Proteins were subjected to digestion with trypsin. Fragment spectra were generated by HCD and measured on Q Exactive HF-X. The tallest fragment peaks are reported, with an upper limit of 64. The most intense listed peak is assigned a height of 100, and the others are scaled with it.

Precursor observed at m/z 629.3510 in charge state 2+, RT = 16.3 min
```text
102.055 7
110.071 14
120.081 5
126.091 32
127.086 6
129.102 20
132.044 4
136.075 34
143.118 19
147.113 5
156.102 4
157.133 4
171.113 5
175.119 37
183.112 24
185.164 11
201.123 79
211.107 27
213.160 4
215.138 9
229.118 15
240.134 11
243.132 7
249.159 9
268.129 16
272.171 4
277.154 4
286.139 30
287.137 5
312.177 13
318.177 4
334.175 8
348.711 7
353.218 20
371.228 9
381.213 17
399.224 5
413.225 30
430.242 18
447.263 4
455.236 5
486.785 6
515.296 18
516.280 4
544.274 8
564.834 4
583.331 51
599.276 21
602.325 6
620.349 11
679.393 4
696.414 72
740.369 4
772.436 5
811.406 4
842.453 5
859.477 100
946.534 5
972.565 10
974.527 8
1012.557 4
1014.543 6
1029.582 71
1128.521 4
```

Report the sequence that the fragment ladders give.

The precursor sits at m/z 629.3510 with charge 2+, so the neutral mass is 1256.687 Da.

y series, read from the C-terminus, beginning at water plus a proton (19.018):
y1 175.119: +156.101 = R
y2 312.177: +137.058 = H
y3 413.225: +101.048 = T
y(n) 583.331: +170.106 = maybe A + V, or G + L/I; order not shown
y(n) 696.414: +113.083 = L/I
y(n) 859.477: +163.063 = Y
y(n) 972.565: +113.088 = L/I
y(n) 1029.582: +57.017 = G
What is left from the last y ion to MH+: 228.11 = maybe D + L/I, or E + V, or M + P; order not shown

The b ions, taken from the N-terminus, build up from a proton (1.007):
b2 229.118: +228.111 = maybe D + L/I, or E + V, or M + P; order not shown
b3 286.139: +57.021 = G
b4 399.224: +113.085 = L/I

Combined: [228.111 Da]GLYL[170.106 Da]THR. These steps give only the mass of each gap. L stands for leucine or isoleucine, which have the same mass.

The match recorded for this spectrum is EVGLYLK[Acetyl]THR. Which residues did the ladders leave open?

Gap 228.111 -> EV (228.111)
Gap 170.106 -> K[Acetyl] (170.106)
Total: 1256.688 Da calculated, 1256.687 Da from the precursor.

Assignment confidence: near certain, 99%
Annotation: 102.055: a1, 110.071: imm H, 126.091: imm K(ac)-17, 136.075: imm Y, 143.118: imm K(ac), 171.113: int(GL), 175.119: y1, 201.123: a2, 211.107: b2-18, 229.118: b2, 249.159: int(LY-28), 268.129: b3-18, 277.154: int(LY), 286.139: b3, 312.177: y2, 334.175: int(GLY), 348.711: y5^2, 371.228: a4, 381.213: b4-18, 399.224: b4, 413.225: y3, 430.242: y6^2, 447.263: int(YLK[Acetyl]), 486.785: y7^2, 515.296: y8^2, 544.274: b5-18, 564.834: y9^2, 583.331: y4, 620.349: precursor-18^2, 679.393: y5-17, 696.414: y5, 842.453: y6-17, 859.477: y6, 972.565: y7, 1012.557: y8-17, 1029.582: y8